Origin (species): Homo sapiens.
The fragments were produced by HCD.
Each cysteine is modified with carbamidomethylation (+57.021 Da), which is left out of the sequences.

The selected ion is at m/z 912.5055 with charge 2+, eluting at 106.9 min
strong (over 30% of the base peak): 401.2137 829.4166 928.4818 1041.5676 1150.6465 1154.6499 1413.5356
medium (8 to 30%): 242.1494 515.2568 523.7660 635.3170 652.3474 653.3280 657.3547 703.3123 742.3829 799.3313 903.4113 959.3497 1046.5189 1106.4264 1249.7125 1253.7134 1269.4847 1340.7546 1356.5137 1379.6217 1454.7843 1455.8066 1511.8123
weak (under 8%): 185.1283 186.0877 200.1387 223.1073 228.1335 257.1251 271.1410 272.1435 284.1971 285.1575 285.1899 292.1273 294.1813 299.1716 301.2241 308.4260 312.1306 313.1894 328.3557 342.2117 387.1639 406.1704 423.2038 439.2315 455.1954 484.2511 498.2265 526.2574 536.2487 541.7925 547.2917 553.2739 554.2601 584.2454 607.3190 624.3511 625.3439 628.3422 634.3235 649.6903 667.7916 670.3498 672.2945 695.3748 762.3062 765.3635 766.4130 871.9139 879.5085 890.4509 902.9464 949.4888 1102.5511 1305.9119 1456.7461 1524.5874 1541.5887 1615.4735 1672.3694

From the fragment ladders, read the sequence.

Given a precursor m/z of 912.5055 and a charge of 2+, the neutral mass equals 1822.996 Da.

Starting from water plus a proton (19.018), the y series reads from the C-terminus:
y? 401.2137: +382.1959 = a gap, left open
y? 515.2568: +114.0431 = N
y? 628.3422: +113.0854 = L/I
y? 742.3829: +114.0407 = N
y? 829.4166: +87.0337 = S
y? 928.4818: +99.0652 = V
y? 1041.5676: +113.0858 = L/I
y? 1154.6499: +113.0823 = L/I
y? 1253.7134: +99.0635 = V
y? 1340.7546: +87.0412 = S
y? 1454.7843: +114.0297 = N
y? 1511.8123: +57.0280 = G
From the last y ion to the whole peptide (MH+): 312.19 = a mass that would fit R + R

b series, reading in from the N-terminus, initial value a proton (1.007):
b2 185.1283: +184.1210 = possibly A + L/I (order not shown)
b3 242.1494: +57.0211 = G
b4 313.1894: +71.0400 = A
b6 484.2511: +171.0617 = possibly G + N (order not shown)
b? 670.3498: +186.0987 = possibly W, or S + V (order not shown)

Partial sequence: {184.1210}GAGNSVLLVSNLN{382.1959}. Mass does not tell L from I, so L stands for either.

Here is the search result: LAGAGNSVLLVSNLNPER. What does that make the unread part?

LA weighs 184.121, for the gap of 184.1210.
PER weighs 382.196, for the gap of 382.1959.
Its calculated mass is 1822.990 Da, and the precursor gives 1822.996.

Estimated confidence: high, 99%
Peak annotations:
y3	401.2137
y4	515.2568
y5	628.3422
y6	742.3829
y7	829.4166
y8	928.4818
y9	1041.5676
y10	1154.6499
y11	1253.7134
y12	1340.7546
y13	1454.7843
y14	1511.8123
b2	185.1283
b3	242.1494
b4	313.1894
b6	484.2511
b8	670.3498
y4-NH3	498.2265
b7-H2O	553.2739
b7-NH3	554.2601
b8-H2O	652.3474
b8-NH3	653.3280
b9-NH3	766.4130
a4	285.1899
internal GAG	186.0877
internal NL-CO	200.1387
internal NL	228.1335
internal AGAG	257.1251
internal NLNP	439.2315